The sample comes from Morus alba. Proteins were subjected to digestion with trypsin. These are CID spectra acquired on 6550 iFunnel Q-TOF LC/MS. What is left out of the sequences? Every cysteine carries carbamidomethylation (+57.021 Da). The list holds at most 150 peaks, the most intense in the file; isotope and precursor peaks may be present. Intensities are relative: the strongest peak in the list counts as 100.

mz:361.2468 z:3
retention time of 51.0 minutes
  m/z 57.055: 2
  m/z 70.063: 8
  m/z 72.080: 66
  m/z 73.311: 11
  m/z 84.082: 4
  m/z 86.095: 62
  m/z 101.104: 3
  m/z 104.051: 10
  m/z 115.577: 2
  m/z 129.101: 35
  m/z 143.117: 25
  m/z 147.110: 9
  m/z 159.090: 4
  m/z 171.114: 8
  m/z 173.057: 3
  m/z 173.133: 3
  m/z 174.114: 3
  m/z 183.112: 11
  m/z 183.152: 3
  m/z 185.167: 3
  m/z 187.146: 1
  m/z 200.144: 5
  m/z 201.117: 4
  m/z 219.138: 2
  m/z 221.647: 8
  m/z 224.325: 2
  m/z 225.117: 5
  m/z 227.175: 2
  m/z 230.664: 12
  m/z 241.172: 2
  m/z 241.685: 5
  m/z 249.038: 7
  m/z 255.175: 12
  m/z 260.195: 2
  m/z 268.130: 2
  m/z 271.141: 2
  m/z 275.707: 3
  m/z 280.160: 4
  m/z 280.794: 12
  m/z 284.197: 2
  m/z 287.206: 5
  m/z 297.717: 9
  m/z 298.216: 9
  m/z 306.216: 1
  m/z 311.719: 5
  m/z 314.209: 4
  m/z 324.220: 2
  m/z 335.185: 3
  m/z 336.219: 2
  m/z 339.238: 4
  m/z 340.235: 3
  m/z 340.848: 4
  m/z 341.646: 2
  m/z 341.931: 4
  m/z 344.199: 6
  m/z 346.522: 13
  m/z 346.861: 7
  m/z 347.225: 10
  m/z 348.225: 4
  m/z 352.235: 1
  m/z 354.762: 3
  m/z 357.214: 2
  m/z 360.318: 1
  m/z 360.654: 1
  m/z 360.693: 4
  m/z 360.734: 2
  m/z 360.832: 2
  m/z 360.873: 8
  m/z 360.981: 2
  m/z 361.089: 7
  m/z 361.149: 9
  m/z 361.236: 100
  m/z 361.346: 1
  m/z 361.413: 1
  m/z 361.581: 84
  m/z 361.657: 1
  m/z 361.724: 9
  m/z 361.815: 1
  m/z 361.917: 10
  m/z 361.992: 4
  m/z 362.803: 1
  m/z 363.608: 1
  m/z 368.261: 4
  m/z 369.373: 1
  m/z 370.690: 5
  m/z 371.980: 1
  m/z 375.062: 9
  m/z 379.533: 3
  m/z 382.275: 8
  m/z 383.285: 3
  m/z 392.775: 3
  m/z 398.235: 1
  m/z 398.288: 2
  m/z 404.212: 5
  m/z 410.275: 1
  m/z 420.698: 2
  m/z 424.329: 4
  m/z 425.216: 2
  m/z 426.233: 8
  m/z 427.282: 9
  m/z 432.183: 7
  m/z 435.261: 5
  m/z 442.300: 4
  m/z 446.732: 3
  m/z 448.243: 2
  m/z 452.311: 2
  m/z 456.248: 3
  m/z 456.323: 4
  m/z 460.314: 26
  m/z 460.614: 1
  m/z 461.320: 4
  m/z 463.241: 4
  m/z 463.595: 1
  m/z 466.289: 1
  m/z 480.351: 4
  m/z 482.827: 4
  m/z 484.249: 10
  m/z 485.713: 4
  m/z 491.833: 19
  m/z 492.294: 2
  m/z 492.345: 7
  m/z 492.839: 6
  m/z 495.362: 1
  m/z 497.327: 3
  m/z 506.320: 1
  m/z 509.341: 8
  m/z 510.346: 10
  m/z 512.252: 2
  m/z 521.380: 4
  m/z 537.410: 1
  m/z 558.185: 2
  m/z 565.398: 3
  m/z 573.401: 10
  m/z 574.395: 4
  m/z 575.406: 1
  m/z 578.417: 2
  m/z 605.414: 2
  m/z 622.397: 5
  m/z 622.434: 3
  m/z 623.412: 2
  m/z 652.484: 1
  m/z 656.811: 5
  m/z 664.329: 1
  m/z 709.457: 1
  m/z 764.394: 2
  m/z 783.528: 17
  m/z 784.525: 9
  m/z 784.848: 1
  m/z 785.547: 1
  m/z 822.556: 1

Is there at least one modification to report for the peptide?
None to report.

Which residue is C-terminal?
K = lysine.

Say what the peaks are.
260.195 -> y2, 347.225 -> y3, 460.314 -> y4, 230.664 -> y4++, 573.401 -> y5, 287.206 -> y5++, 783.528 -> y7, 456.323 -> y8++, 491.833 -> y9++, 171.114 -> b2, 509.341 -> b5, 255.175 -> b5++, 622.434 -> b6, 311.719 -> b6++, 368.261 -> b7++, 822.556 -> b8, 129.101 -> y1-H2O, 442.300 -> y4-H2O, 482.827 -> y9-H2O++, 605.414 -> b6-NH3, 143.117 -> a2, 227.175 -> int(IL), 314.209 -> int(LLS), 339.238 -> int(KPI), 410.275 -> int(AKPI), 70.063 -> P immonium, 72.080 -> V immonium, 84.082 -> K-NH3 immonium, 86.095 -> L/I immonium, 348.225 -> y3 iso1, 461.320 -> y4 iso1, 784.525 -> y7 iso1

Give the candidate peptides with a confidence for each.
VAKPILLSIK (highly likely, 90%)

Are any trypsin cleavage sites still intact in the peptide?
No site was missed.

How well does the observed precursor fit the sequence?
The m/z should be 361.2496 in theory, so the error is -7.8 ppm.